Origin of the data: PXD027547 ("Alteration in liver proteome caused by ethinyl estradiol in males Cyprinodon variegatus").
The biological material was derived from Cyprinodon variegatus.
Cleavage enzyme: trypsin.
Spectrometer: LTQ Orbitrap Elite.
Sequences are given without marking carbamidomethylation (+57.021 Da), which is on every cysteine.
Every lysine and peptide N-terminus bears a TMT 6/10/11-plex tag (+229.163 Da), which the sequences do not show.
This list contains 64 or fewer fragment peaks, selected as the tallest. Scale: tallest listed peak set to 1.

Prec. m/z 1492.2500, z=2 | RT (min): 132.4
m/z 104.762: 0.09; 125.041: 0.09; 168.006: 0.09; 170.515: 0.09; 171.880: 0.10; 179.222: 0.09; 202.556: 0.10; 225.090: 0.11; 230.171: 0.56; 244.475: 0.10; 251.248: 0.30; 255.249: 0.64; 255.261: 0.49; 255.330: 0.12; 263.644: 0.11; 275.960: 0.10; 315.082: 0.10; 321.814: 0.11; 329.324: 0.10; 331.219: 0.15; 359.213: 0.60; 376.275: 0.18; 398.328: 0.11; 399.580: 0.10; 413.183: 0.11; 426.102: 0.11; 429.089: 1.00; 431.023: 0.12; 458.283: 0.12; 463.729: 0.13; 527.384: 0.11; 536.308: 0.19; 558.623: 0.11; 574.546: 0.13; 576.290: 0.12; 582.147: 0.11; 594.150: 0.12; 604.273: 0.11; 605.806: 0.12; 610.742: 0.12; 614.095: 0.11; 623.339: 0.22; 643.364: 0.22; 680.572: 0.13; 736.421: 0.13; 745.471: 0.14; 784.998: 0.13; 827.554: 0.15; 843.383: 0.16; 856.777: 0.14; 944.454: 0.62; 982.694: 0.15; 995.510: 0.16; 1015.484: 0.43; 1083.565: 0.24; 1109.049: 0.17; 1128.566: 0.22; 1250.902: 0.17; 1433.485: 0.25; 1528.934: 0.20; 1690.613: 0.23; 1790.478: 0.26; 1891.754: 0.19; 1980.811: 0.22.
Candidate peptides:
#1 EVANEGDALVAGGVCQTPSYLSCK [strong]
Monoisotopic mass: 2982.4833 Da
Precursor error: +0.7 ppm
Share of listed intensity explained: 31%
Neutral mass: 2982.485 Da
Order taken from the database: A3-N4, E5-D7, V10-T17, P18-Y20
Ion assignments:
m/z 104.762: 0.09 <?>; 125.041: 0.09 <?>; 168.006: 0.09 <?>; 170.515: 0.09 <?>; 171.880: 0.10 <?>; 179.222: 0.09 <?>; 202.556: 0.10 <?>; 225.090: 0.11 <?>; 230.171: 0.56 <cleaved tag>; 244.475: 0.10 <?>; 251.248: 0.30 <?>; 255.249: 0.64 <?>; 255.261: 0.49 <?>; 255.330: 0.12 <?>; 263.644: 0.11 <?>; 275.960: 0.10 <?>; 315.082: 0.10 <?>; 321.814: 0.11 <?>; 329.324: 0.10 <?>; 331.219: 0.15 <a(1)>; 359.213: 0.60 <b(1)>; 376.275: 0.18 <y(1)>; 398.328: 0.11 <?>; 399.580: 0.10 <?>; 413.183: 0.11 <?>; 426.102: 0.11 <?>; 429.089: 1.00 <?>; 431.023: 0.12 <?>; 458.283: 0.12 <b(2)>; 463.729: 0.13 <?>; 527.384: 0.11 <?>; 536.308: 0.19 <y(2)>; 558.623: 0.11 <?>; 574.546: 0.13 <?>; 576.290: 0.12 <?>; 582.147: 0.11 <?>; 594.150: 0.12 <?>; 604.273: 0.11 <?>; 605.806: 0.12 <?>; 610.742: 0.12 <?>; 614.095: 0.11 <?>; 623.339: 0.22 <y(3)>; 643.364: 0.22 <b(4)>; 680.572: 0.13 <?>; 736.421: 0.13 <y(4)>; 745.471: 0.14 <?>; 784.998: 0.13 <?>; 827.554: 0.15 <?>; 843.383: 0.16 <?>; 856.777: 0.14 <?>; 944.454: 0.62 <b(7)>; 982.694: 0.15 <?>; 995.510: 0.16 <?>; 1015.484: 0.43 <b(8)>; 1083.565: 0.24 <y(7)>; 1109.049: 0.17 <?>; 1128.566: 0.22 <b(9)>; 1250.902: 0.17 <?>; 1433.485: 0.25 <?>; 1528.934: 0.20 <?>; 1690.613: 0.23 <?>; 1790.478: 0.26 <?>; 1891.754: 0.19 <?>; 1980.811: 0.22 <?>.